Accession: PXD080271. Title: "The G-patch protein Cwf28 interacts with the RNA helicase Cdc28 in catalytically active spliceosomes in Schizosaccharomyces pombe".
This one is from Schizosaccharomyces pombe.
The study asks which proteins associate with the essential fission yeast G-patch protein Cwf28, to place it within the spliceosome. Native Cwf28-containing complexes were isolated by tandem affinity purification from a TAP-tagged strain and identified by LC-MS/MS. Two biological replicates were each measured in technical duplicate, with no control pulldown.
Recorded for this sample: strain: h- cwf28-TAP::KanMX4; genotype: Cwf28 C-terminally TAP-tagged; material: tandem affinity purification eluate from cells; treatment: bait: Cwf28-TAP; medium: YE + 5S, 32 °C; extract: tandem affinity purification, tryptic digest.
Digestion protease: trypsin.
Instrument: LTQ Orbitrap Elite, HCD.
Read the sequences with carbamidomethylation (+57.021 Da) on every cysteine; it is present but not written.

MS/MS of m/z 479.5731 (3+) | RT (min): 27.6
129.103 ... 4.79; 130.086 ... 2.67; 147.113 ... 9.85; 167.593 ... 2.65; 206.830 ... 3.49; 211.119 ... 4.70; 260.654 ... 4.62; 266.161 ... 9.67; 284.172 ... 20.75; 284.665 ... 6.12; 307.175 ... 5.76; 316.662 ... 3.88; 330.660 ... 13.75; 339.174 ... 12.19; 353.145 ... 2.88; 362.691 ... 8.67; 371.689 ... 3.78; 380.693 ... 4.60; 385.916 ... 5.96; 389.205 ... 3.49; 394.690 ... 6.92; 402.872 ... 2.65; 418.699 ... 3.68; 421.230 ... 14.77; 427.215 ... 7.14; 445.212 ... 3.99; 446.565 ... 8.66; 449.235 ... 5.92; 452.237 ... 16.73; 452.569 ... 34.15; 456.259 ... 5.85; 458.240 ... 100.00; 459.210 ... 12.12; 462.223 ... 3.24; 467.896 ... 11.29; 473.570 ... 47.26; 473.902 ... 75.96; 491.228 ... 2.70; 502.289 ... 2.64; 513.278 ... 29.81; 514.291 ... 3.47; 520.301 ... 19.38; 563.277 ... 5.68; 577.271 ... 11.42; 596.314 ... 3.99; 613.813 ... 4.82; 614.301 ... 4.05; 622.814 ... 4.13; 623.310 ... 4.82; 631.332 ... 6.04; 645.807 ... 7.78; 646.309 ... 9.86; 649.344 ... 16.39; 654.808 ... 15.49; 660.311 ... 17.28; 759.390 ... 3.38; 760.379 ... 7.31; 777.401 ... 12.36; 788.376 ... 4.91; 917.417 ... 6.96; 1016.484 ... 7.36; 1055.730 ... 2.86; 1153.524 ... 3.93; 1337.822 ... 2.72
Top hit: AREVGM(ox)QEVHHK
Reliability: 99%
Calculated monoisotopic mass: 1435.6990 Da | Matched intensity: 74% | Cleavages seen: 8 of 11 | From protein: Elongator complex protein 3 (elp3, O14023) | Neutral mass: 1435.697 Da
Fragment ions: 129.103 -> y1-H2O | 130.086 -> y1-NH3 | 147.113 -> y1 | 211.119 -> y3++ | 260.654 -> y4++ | 266.161 -> y2-H2O | 284.172 -> y2 | 316.662 -> y5-NH3++ | 330.660 -> b6++ | 339.174 -> b3-H2O | 380.693 -> y6-NH3++ | 389.205 -> y6++ | 394.690 -> b7++ | 421.230 -> y3 | 456.259 -> b4 | 458.240 -> precursor-CH4SO+++ | 459.210 -> b8++ | 473.570 -> precursor-H2O+++ | 473.902 -> precursor-NH3+++ | 491.228 -> y8++ | 502.289 -> y4-H2O | 513.278 -> b5 | 520.301 -> y4 | 577.271 -> b10++ | 596.314 -> b6-CH4SO | 631.332 -> y5-H2O | 645.807 -> b11++ | 646.309 -> b11++ iso1 | 649.344 -> y5 | 660.311 -> b6 | 759.390 -> y6-H2O | 760.379 -> y6-NH3 | 777.401 -> y6 | 788.376 -> b7 | 917.417 -> b8 | 1016.484 -> b9